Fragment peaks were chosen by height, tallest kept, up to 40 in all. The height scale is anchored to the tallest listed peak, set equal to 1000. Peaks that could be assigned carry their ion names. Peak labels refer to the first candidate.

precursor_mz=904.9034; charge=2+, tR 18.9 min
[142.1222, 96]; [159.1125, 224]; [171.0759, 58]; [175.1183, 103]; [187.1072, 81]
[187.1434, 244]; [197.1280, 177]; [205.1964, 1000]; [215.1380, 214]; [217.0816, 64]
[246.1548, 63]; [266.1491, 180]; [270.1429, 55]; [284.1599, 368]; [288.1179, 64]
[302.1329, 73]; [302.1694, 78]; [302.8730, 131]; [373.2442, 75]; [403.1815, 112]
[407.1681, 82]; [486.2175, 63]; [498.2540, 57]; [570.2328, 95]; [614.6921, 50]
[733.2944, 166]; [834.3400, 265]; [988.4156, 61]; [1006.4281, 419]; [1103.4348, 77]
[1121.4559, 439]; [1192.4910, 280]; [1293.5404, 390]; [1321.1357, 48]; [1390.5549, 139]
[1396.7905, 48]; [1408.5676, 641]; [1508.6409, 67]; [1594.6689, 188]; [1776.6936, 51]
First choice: no peptide assigned
Measured neutral mass: 1807.792 Da

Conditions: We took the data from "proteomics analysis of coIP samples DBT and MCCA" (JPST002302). organism=Mus musculus. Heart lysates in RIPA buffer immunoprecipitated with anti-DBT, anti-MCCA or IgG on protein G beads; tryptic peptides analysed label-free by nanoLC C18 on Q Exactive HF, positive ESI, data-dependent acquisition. The digesting enzyme was trypsin. The method of fragmentation was HCD.